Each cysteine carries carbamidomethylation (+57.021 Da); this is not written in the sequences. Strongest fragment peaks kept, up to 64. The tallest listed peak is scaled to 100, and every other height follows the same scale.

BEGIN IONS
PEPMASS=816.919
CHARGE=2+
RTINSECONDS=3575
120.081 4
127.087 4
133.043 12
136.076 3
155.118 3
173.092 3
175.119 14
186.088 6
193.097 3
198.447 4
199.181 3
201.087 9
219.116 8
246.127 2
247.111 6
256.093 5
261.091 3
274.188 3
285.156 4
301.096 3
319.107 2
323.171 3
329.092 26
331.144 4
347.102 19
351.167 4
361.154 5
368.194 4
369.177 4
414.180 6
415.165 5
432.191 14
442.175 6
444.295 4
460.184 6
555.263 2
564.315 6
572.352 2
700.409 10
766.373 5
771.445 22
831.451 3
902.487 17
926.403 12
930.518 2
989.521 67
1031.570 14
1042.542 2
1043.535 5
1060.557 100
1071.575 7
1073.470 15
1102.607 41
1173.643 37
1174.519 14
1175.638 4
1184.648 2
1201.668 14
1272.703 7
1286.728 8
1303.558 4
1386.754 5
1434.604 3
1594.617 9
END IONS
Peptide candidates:
- EGCLLASMAQQGLVR - highly likely
Modified residues: only the fixed ones; Elemental formula: C67H117N21O22S2; Monoisotopic mass: 1631.8123 Da; Matched intensity: 57%; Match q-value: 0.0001; Source protein: Acyl-coenzyme A thioesterase 8 (A0A5K4F0G6); Precursor neutral mass: 1631.823 Da; Order taken from the database: E1-C3, G12-L13
Assigned peaks: 133.043 imm C(cam); 175.119 y1; 186.088 int(QG); 274.188 y2; 319.107 a3; 329.092 b3-H2O; 331.144 int(GCL); 347.102 b3; 442.175 b4-H2O; 444.295 y4; 460.184 b4; 555.263 b5-H2O; 572.352 y5; 700.409 y6; 771.445 y7; 902.487 y8; 989.521 y9; 1042.542 y10-H2O; 1043.535 y10-NH3; 1060.557 y10; 1173.643 y11; 1286.728 y12
Probable second peptide in the scan: M[+15.9949]VNAVATVQNVIMAR, 2+, precursor 816.93. Ions: 247.111 b2; 361.154 b3; 432.191 b4; 831.451 y7; 930.518 y8; 1031.570 y9; 1102.607 y10; 1201.668 y11; 1272.703 y12; 1386.754 y13

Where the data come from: organism=Schistosoma mansoni. Recorded for this sample: material: esophageal fragment; time: adult, 45 days after mouse infection. Protein digestion was performed with trypsin.